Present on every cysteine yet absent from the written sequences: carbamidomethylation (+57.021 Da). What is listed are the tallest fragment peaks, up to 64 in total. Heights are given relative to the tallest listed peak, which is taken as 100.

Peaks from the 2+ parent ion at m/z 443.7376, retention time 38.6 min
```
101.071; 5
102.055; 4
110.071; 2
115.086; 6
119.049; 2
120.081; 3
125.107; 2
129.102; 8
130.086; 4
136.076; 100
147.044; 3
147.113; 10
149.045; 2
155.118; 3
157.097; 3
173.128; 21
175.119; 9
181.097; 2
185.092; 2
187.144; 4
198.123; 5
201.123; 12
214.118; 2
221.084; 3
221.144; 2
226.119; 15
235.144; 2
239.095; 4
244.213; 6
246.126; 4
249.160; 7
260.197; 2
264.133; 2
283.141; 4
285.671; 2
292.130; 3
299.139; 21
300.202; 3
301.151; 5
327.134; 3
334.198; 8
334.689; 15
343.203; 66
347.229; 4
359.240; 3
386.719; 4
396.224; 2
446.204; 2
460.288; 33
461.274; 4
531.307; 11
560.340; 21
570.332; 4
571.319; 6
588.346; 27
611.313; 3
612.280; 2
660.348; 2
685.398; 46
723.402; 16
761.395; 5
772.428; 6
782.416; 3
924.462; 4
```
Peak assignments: 147.11: y1; 260.20: y2; 347.23: y3; 461.27: y4; 560.34: y5; 723.40: y6; 327.13: b2; 129.10: y1-H2O; 130.09: y1-NH3; 299.14: a2; 283.14: internal VNS-H2O; 301.15: internal VNS; 136.08: Y immonium
Interpretation: YYVNSIK - high
Modified residues: none; Error: +1.2 ppm; Intensity explained: 34%; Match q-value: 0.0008; Organism: Entamoeba histolytica; Observed mass: 885.461 Da
Probable second peptide in the scan: LSPQTALR, 2+, precursor 443.26. Ions: 175.12: y1; 201.12: b2; 359.24: y3; 460.29: y4; 588.35: y5; 685.40: y6; 772.43: y7

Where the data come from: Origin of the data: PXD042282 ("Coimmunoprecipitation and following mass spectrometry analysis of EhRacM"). The biological material was derived from Entamoeba histolytica HM-1:IMSS. Sample details: strain: HM-1:IMSS; material: trophozoites; genotype: empty vector (pEhEx-HA mock); treatment: DSP crosslinking; medium: BIS medium; extract: anti-HA co-immunoprecipitation eluate. Protease for the digest: trypsin. Acquisition instrument: Orbitrap Fusion Lumos.